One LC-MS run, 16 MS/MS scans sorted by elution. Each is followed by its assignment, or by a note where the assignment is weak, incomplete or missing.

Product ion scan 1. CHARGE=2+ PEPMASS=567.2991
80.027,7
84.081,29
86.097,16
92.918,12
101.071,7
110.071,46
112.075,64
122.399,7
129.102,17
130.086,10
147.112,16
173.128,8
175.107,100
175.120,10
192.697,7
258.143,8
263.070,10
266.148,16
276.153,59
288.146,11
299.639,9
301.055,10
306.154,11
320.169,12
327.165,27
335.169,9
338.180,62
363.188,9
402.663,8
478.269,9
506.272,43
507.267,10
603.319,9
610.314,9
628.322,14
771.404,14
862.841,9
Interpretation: TVHPAPPAST(+27.99)K (low); or TVHPAPPASTK(+27.99) (very low); or TVHPAPPAS(+27.99)TK (very low)
The peaks do not settle the modification site.
Peak assignments under the best match: 147.112 = y1, 276.153 = y2, 363.188 = y3, 628.322 = y6, 338.180 = b3, 506.272 = b5, 603.319 = b6, 771.404 = b8, 129.102 = y1-H2O, 130.086 = y1-NH3, 258.143 = y2-H2O, 610.314 = y6-H2O, 306.154 = y6-NH3++, 320.169 = b3-H2O, 173.128 = a2, 266.148 = int(PAP), 84.081 = imm(K-NH3), 110.071 = imm(H)

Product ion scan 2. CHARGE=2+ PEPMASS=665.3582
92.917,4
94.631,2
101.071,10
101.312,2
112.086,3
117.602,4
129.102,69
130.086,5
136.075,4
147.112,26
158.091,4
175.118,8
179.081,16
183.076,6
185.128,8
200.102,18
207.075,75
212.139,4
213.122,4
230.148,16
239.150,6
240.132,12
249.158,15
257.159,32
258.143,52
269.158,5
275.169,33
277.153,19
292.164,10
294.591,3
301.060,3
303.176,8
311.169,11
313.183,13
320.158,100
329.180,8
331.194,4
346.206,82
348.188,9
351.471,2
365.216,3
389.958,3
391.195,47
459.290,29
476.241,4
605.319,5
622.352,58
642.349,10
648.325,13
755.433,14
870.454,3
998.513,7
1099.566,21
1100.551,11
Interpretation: TKTGADIPIEQR selected as M+1 (high)
Calculated mass: 1327.7096 Da | Order taken from the database: T1-K2, G4-A5, P8-E10
Peak assignments: 175.118 = y1, 303.176 = y2, 642.349 = y5, 755.433 = y6, 870.454 = y7, 998.513 = y9, 1099.566 = y10, 230.148 = b2, 331.194 = b3, 158.091 = y1-NH3, 605.319 = y11-H2O++, 212.139 = b2-H2O, 213.122 = b2-NH3, 313.183 = b3-H2O, 101.071 = imm(Q), 112.086 = imm(R-NH3)

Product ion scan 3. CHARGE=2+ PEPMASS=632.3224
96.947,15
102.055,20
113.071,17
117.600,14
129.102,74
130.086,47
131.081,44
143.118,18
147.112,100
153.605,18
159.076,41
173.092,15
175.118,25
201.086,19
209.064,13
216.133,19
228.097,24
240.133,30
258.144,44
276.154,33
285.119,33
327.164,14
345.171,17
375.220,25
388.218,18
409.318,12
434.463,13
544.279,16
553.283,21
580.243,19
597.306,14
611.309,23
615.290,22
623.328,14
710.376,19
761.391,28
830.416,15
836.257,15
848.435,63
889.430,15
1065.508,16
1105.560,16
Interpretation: ASSGLSKEEVEK (very high)
Calculated mass: 1262.6354 Da | Order taken from the database: A1-S2, S3-L5, K7-E9
Peak assignments: 147.112 = y1, 276.154 = y2, 375.220 = y3, 761.391 = y6, 848.435 = y7, 1105.560 = y10, 553.283 = y10++, 159.076 = b2, 889.430 = b9, 129.102 = y1-H2O, 130.086 = y1-NH3, 258.144 = y2-H2O, 615.290 = y5-H2O, 830.416 = y7-H2O, 544.279 = y10-H2O++, 228.097 = b3-H2O, 285.119 = b4-H2O, 131.081 = a2, 623.328 = precursor-H2O++, 216.133 = int(SK), 327.164 = int(SKE-H2O), 345.171 = int(SKE), 102.055 = imm(E)

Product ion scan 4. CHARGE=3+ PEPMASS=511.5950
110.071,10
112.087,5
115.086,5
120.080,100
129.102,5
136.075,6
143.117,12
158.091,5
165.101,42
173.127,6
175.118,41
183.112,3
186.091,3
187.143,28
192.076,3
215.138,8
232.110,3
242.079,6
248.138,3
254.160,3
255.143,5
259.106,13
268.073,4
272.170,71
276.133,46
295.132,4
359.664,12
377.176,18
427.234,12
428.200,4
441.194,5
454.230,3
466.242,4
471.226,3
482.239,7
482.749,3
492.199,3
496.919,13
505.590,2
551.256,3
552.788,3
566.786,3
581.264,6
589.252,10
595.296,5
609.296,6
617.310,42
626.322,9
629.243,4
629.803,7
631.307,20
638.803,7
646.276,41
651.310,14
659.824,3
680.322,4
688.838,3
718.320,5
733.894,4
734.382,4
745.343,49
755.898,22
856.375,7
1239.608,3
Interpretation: TLTVNEARPQEPR and a sodium ion in place of a proton (+21.982 Da), position not fixed by the fragments (high)
Peak assignments: 175.118 = y1, 272.170 = y2, 626.322 = y5, 427.234 = y7++, 609.296 = y10++, 659.824 = y11++, 215.138 = b2, 680.322 = b6, 454.230 = b8++, 566.786 = b10++, 631.307 = b11++, 158.091 = y1-NH3, 254.160 = y2-H2O, 255.143 = y2-NH3, 551.256 = y9-NH3++, 651.310 = y11-NH3++, 187.143 = a2, 505.590 = precursor-H2O+++, 112.087 = imm(R-NH3)

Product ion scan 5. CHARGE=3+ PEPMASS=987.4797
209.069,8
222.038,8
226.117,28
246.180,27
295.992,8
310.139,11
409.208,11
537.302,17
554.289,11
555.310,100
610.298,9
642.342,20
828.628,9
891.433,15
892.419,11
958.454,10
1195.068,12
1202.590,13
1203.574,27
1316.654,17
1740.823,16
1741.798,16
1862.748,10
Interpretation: EAKPQPTTQTHPAGNAQASTTEASPPDVK selected as M+1 (high)
Calculated mass: 2958.4319 Da | Order taken from the database: E1-Q5, P6-H11, A13-Q17, A18-S19, T20-A23, P25-D27, V28-K29
Peak assignments: 246.180 = y2, 555.310 = y5, 642.342 = y6, 1202.590 = y12, 1740.823 = y18, 1203.574 = y24++, 554.289 = b5, 610.298 = b11++, 1316.654 = b12, 958.454 = b19++, 537.302 = y5-H2O, 1195.068 = y24-NH3++, 409.208 = b4-NH3, 226.117 = int(PQ), 310.139 = int(PPD)

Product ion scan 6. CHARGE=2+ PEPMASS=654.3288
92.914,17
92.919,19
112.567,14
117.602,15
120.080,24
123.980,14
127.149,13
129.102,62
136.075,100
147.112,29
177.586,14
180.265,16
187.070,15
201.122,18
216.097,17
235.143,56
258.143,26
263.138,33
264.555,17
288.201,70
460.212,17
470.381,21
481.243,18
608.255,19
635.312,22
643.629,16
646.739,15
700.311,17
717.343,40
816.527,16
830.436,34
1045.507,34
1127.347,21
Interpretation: VYNTIQQ(+0.98)GDLR (low); or VYNTIQ(+0.98)QGDLR (very low)
The peaks do not settle the modification site.
Peak assignments under the best match: 288.201 = y2, 717.343 = y6, 830.436 = y7, 1045.507 = y9, 263.138 = b2, 700.311 = y6-NH3, 460.212 = b4-H2O, 235.143 = a2, 187.070 = int(Q(+0.98)G), 216.097 = int(NT), 136.075 = imm(Y)

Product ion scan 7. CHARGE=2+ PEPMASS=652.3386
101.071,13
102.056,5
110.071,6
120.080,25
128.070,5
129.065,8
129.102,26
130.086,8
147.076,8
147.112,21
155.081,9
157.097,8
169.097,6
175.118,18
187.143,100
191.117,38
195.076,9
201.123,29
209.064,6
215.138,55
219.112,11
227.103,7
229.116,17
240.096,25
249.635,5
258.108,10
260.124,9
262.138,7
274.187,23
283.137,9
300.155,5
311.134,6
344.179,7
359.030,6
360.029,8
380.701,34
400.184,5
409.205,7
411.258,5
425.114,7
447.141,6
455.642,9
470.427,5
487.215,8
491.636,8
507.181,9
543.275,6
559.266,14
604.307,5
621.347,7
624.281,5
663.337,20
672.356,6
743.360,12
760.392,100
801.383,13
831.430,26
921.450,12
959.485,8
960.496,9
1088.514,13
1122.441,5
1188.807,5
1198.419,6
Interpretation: TLEQAPPYEVR selected as M+1 (very high)
Calculated mass: 1301.6616 Da | Order taken from the database: T1-L2, P7-E9
Peak assignments: 175.118 = y1, 274.187 = y2, 663.337 = y5, 760.392 = y6, 380.701 = y6++, 831.430 = y7, 959.485 = y8, 215.138 = b2, 344.179 = b3, 543.275 = b5, 743.360 = y6-NH3, 187.143 = a2, 169.097 = int(AP), 201.123 = int(EV-CO), 229.116 = int(EV), 240.096 = int(EQ-H2O), 258.108 = int(EQ), 487.215 = int(PPYE), 101.071 = imm(Q), 102.056 = imm(E), 960.496 = y8 13C

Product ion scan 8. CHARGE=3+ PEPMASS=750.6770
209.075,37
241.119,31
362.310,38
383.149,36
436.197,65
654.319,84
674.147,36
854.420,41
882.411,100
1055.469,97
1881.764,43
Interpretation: REGPVDPMPQSPSPSDEGGGPR selected as M+1 (low)
Peak assignments: 436.197 = y9++, 1055.469 = y11, 654.319 = b6, 882.411 = b8, 854.420 = a8

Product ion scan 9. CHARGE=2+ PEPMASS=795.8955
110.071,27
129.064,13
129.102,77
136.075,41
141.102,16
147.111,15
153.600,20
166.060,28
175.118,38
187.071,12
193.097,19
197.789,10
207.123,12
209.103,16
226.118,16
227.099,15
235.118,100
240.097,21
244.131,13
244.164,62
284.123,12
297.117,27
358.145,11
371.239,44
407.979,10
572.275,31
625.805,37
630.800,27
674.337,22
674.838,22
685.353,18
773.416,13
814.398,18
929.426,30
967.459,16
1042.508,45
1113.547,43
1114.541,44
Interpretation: IEPHALDELPGQDR selected as M+1 (very high)
Calculated mass: 1588.7845 Da | Order taken from the database: I1-E2, P10-D13
Peak assignments: 175.118 = y1, 572.275 = y5, 685.353 = y6, 814.398 = y7, 929.426 = y8, 1042.508 = y9, 1113.547 = y10, 625.805 = y11++, 674.337 = y12++, 110.071 = imm(H), 674.838 = y12++ 13C, 1114.541 = y10 13C

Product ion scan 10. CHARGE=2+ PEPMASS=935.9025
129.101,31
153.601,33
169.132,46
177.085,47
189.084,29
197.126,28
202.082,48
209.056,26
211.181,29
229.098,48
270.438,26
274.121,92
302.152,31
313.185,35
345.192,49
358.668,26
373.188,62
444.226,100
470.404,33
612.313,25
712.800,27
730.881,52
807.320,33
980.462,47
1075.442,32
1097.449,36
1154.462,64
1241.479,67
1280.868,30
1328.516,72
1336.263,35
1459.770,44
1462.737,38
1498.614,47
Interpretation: AAMVAVSSGPSPSNGEETSA plus a sodium ion in place of a proton (+21.982 Da), site not determined (low)
Peak assignments: 177.085 = y2, 1097.449 = y11, 1154.462 = y12, 1241.479 = y13, 1328.516 = y14, 1498.614 = y16, 274.121 = b3, 373.188 = b4, 444.226 = b5, 612.313 = b7-H2O, 345.192 = a4, 189.084 = int(TS), 202.082 = int(SN), 302.152 = int(AMV)

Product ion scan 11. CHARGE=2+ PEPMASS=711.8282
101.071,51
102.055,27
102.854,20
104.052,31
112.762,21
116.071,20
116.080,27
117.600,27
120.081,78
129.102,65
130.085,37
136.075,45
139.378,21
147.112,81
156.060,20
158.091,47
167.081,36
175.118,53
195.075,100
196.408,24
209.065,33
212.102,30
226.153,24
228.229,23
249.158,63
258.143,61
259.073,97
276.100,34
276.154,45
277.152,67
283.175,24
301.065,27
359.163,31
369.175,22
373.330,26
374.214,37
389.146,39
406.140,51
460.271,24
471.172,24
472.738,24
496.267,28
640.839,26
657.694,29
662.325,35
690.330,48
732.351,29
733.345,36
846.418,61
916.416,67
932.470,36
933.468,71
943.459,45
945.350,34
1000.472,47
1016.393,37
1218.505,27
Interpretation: QM(+15.99)FGPGVDN(+0.98)AIEK (very high)
Calculated mass: 1421.6497 Da | Order taken from the database: Q1-M2, F3-G4, G6-V7, D8-N9, A10-I11
Peak assignments: 147.112 = y1, 276.154 = y2, 460.271 = y4, 690.330 = y6, 846.418 = y8, 943.459 = y9, 276.100 = b2, 129.102 = y1-H2O, 130.085 = y1-NH3, 258.143 = y2-H2O, 212.102 = b2-CH4SO, 259.073 = b2-NH3, 406.140 = b3-NH3, 101.071 = a1, 369.175 = int(PGVD), 102.055 = imm(E), 104.052 = imm(M), 120.081 = imm(F)

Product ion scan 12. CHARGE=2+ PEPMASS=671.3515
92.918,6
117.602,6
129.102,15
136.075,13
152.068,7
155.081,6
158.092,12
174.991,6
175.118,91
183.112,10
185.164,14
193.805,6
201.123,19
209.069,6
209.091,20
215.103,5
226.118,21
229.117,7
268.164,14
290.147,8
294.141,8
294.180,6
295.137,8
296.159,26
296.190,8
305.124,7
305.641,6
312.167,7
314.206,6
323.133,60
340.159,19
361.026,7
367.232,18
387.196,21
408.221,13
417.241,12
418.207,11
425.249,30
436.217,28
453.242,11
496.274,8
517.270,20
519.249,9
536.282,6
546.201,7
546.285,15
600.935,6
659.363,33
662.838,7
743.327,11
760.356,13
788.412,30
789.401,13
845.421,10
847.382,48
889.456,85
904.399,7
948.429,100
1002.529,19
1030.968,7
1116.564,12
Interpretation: KN(-17.03)NLTELELER (moderate)
Peak assignments: 175.118 = y1, 417.241 = y3, 546.285 = y4, 659.363 = y5, 788.412 = y6, 889.456 = y7, 1002.529 = y8, 226.118 = b2, 340.159 = b3, 453.242 = b4, 158.092 = y1-NH3, 209.091 = b2-NH3, 323.133 = b3-NH3, 436.217 = b4-NH3, 536.282 = b5-H2O, 312.167 = a3, 425.249 = a4, 662.838 = precursor-NH3++

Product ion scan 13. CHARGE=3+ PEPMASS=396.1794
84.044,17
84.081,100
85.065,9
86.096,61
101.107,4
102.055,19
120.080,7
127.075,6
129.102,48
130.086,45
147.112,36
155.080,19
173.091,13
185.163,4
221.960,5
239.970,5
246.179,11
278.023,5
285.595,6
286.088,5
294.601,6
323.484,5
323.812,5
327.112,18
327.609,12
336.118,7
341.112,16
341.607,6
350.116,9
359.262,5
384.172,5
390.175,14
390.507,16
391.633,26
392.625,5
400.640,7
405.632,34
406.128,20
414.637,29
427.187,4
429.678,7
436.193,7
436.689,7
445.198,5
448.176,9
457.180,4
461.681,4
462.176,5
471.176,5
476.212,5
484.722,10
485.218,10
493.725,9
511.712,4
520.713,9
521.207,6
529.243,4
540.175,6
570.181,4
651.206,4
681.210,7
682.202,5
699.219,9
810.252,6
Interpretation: EAPSFEEIVK + a calcium ion in place of two protons (+37.947 Da) (site open) (high)
Peak assignments: 147.112 = y1, 246.179 = y2, 359.262 = y3, 445.198 = y7++, 493.725 = y8++, 529.243 = y9++, 699.219 = b6, 129.102 = y1-H2O, 130.086 = y1-NH3, 436.193 = y7-H2O++, 436.689 = y7-NH3++, 484.722 = y8-H2O++, 681.210 = b6-H2O, 810.252 = b7-H2O, 102.055 = a1, 173.091 = a2, 390.175 = precursor-H2O+++, 390.507 = precursor-NH3+++, 84.044 = imm(E-H2O), 84.081 = imm(K-NH3), 86.096 = imm(L/I), 101.107 = imm(K), 120.080 = imm(F)

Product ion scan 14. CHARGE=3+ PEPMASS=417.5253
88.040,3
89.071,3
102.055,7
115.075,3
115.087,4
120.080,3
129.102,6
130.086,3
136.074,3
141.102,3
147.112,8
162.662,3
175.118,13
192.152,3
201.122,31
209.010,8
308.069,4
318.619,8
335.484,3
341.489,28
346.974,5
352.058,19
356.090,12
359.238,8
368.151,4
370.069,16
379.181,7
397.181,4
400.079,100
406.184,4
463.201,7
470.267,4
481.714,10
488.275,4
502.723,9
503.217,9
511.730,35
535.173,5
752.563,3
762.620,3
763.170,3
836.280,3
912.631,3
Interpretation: DIPNVGEEALR + a calcium ion in place of two protons (+37.947 Da) (site open) (high)
Peak assignments: 175.118 = y1, 359.238 = y3, 488.275 = y4, 406.184 = y7++, 463.201 = y8++, 511.730 = y9++, 341.489 = y9+++, 379.181 = y10+++, 470.267 = y4-H2O, 397.181 = y7-H2O++, 502.723 = y9-H2O++, 503.217 = y9-NH3++, 88.040 = a1, 201.122 = a2, 102.055 = imm(E)

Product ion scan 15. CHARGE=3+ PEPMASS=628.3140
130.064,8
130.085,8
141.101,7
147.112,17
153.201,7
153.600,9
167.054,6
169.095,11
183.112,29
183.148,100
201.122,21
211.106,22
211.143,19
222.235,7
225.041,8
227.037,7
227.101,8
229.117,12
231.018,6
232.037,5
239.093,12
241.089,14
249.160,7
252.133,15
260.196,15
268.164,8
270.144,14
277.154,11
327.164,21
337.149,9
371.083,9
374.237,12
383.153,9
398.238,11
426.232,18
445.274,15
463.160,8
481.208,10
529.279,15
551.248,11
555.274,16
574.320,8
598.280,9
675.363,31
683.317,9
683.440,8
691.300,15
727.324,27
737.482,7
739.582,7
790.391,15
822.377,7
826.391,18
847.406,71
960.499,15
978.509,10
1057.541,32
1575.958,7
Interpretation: EVGDPATGVPIGN(+0.98)TEANLK (very high)
Calculated mass: 1881.9320 Da | Order taken from the database: E1-V2, G3-G8
Peak assignments: 147.112 = y1, 260.196 = y2, 374.237 = y3, 445.274 = y4, 574.320 = y5, 675.363 = y6, 790.391 = y7, 847.406 = y8, 960.499 = y9, 1057.541 = y10, 529.279 = y10++, 229.117 = b2, 727.324 = b8, 826.391 = b9, 130.085 = y1-NH3, 211.106 = b2-H2O, 383.153 = b4-H2O, 551.248 = b6-H2O, 201.122 = a2, 141.101 = int(PA-CO), 169.095 = int(PA), 183.148 = int(PI-CO), 211.143 = int(PI), 252.133 = int(PAT-H2O), 268.164 = int(PIG), 270.144 = int(PAT), 327.164 = int(PATG), 426.232 = int(PATGV)

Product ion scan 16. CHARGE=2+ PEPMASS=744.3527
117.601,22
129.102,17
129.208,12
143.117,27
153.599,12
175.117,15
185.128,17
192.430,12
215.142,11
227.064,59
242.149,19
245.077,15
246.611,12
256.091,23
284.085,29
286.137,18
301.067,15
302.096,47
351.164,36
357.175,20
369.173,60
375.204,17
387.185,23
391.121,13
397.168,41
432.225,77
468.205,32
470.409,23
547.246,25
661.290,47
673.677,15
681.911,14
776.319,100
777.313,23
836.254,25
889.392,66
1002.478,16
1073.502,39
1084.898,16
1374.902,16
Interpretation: EDGIALIN(+0.98)NDGPMK (high)
Calculated mass: 1486.6974 Da | Order taken from the database: E1-D2, P12-K14
Peak assignments: 375.204 = y3, 432.225 = y4, 547.246 = y5, 661.290 = y6, 776.319 = y7, 889.392 = y8, 1002.478 = y9, 1073.502 = y10, 245.077 = b2, 302.096 = b3, 129.102 = y1-H2O, 227.064 = b2-H2O, 284.085 = b3-H2O, 397.168 = b4-H2O, 468.205 = b5-H2O, 185.128 = int(IA), 242.149 = int(GIA), 286.137 = int(DGI), 357.175 = int(DGIA)

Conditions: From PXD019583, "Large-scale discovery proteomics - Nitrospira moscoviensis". Taxonomy: Nitrospira moscoviensis. Deep discovery proteomics of the nitrite-oxidizing bacterium Nitrospira moscoviensis grown on nitrite in a membrane bioreactor, to confirm expression of a genome-scale metabolic model. A soluble/whole-cell protein digest was split into 8 high pH reversed-phase fractions, and a membrane protein fraction was digested with five protease schemes; each was injected in duplicate. Experimental condition: run type: fraction series; strain: M-1; genome: NZ_CP011801.1; material: cells; medium: NOB mineral salts medium with nitrite; setting: membrane bioreactor, steady state; extract: soluble protein fraction, high pH reversed-phase fractionated; fraction: high pH fraction 2. Protease: trypsin. Instrument used: Q Exactive.